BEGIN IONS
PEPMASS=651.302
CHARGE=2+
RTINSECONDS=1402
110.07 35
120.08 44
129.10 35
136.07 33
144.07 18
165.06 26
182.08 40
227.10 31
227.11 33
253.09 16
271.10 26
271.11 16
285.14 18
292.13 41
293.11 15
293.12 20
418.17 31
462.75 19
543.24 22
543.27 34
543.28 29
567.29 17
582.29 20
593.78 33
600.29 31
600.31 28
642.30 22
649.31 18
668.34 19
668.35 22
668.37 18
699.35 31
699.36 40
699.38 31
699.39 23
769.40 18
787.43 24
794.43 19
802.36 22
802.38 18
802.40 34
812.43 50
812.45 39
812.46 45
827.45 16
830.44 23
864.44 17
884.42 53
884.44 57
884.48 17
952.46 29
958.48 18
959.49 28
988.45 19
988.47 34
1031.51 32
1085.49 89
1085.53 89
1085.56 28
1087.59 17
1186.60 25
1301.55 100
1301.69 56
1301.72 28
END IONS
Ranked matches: {"DTPWLRDFHD": 0.99}
Modified residues: none | Bonds covered: 7 of 9 | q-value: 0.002 | Measured neutral mass: 1300.589 Da
Peak identities:
mz,ion
110.07,imm. H
120.08,imm. F
253.09,y2-H2O
271.10,y2
418.17,y3
543.27,y8^2+
593.78,y9^2+
642.30,precursor-H2O^2+
769.40,b6
802.38,y6
884.42,b7
988.47,y7
1031.51,b8
1085.53,y8

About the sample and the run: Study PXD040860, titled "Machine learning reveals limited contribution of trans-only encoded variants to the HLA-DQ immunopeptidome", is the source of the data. This sample is of Homo sapiens origin. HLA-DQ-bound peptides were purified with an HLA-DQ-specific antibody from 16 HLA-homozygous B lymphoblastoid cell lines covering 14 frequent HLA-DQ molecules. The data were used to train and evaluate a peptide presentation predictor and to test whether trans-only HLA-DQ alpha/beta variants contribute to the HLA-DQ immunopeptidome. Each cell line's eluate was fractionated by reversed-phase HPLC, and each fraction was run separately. Experimental condition: run type: fraction series; strain: IHW09084; material: HLA-homozygous B lymphoblastoid cells; medium: RPMI with 15% fetal bovine serum and sodium pyruvate; extract: HLA-DQ-bound peptides (SPVL3 antibody affinity eluate); fraction: RP-HPLC fraction 22. Sample preparation did not include digestion with a protease. What were the spectra measured on? TripleTOF 5600.